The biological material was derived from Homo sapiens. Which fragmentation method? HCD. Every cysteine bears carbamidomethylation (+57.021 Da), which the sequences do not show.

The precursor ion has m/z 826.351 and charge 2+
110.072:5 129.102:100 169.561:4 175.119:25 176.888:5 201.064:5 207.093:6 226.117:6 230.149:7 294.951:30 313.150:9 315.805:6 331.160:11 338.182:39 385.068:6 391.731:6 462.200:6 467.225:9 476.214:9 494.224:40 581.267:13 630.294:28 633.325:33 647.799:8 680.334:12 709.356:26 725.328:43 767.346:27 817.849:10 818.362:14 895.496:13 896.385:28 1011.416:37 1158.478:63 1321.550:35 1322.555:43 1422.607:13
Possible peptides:
1. SDKYFDEHYEYR | 99%
Modified residues: none
Theoretical neutral mass: 1650.6951 Da
Matched intensity: 59%
Cleavages seen: 10 of 11
Species: Homo sapiens
Neutral mass: 1650.687 Da
Order not shown by the fragments: S1-D2
Explained peaks: 175.119 is y(1), 338.182 is y(2), 467.225 is y(3), 630.294 is y(4), 767.346 is y(5), 896.385 is y(6), 1011.416 is y(7), 1158.478 is y(8), 1321.550 is y(9), 725.328 is y(10)^2, 331.160 is b(3), 494.224 is b(4), 313.150 is b(3)-18, 476.214 is b(4)-18, 817.849 is parent-17^2, 110.072 is imm H, 1322.555 is y(9) M+1